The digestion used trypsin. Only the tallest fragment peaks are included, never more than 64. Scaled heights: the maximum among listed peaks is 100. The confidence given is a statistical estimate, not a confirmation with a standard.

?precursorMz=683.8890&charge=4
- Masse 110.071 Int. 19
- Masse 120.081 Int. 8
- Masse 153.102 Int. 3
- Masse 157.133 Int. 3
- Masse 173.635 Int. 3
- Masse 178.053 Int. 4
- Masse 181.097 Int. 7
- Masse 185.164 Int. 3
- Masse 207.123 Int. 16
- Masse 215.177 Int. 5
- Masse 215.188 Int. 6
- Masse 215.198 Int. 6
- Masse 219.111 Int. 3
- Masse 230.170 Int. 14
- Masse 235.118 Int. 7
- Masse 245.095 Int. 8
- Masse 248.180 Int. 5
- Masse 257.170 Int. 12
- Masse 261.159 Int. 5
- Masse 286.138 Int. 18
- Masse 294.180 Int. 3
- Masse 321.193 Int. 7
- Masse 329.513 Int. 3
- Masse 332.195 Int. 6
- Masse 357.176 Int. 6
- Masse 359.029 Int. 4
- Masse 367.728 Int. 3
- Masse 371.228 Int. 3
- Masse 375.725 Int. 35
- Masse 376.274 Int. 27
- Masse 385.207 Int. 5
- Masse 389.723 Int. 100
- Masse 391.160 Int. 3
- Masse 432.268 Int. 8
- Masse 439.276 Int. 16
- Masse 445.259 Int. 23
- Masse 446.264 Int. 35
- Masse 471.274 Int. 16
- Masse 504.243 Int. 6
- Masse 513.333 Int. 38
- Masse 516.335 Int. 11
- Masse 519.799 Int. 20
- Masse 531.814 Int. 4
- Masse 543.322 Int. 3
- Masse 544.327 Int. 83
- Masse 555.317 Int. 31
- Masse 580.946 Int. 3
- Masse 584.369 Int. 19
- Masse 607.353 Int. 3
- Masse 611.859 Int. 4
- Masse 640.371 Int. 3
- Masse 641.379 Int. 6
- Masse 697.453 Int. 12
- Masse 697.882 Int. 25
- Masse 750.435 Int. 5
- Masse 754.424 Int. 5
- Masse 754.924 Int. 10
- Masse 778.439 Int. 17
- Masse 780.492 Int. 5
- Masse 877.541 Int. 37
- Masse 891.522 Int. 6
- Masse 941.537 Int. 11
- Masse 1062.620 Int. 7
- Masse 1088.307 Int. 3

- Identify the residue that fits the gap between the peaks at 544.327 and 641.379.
  Observed difference: 97.052. Matching residue: proline (P). Residue mass: 97.053.

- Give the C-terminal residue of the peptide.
  Lysine (K).

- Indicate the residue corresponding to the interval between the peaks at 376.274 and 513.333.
  The gap is 137.059, which matches histidine (H), residue mass 137.059.

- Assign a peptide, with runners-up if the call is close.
  (tmt)-TNVPHIFAIGDIVGQPM(ox)LAHK(tmt), 99%

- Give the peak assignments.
  * 376.274 = y1
* 513.333 = y2
* 257.170 = y2 2+
* 584.369 = y3
* 697.453 = y4
* 941.537 = y6
* 471.274 = y6 2+
* 445.259 = b2
* 544.327 = b3
* 641.379 = b4
* 778.439 = b5
* 389.723 = b5 2+
* 891.522 = b6
* 446.264 = b6 2+
* 519.799 = b7 2+
* 555.317 = b8 2+
* 611.859 = b9 2+
* 640.371 = b10 2+
* 697.882 = b11 2+
* 754.424 = b12 2+
* 780.492 = y5-CH4SO
* 877.541 = y6-CH4SO
* 439.276 = y6-CH4SO 2+
* 1062.620 = y8-CH4SO
* 516.335 = a3
* 207.123 = internal PH-CO
* 219.111 = internal FA
* 235.118 = internal PH
* 245.095 = internal PM(ox)
* 261.159 = internal IF
* 286.138 = internal IGD
* 332.195 = internal IFA
* 357.176 = internal AIGD
* 385.207 = internal GDIV
* 110.071 = immonium H
* 120.081 = immonium F
* 230.170 = tag ion
* 754.924 = b12 2+ 13C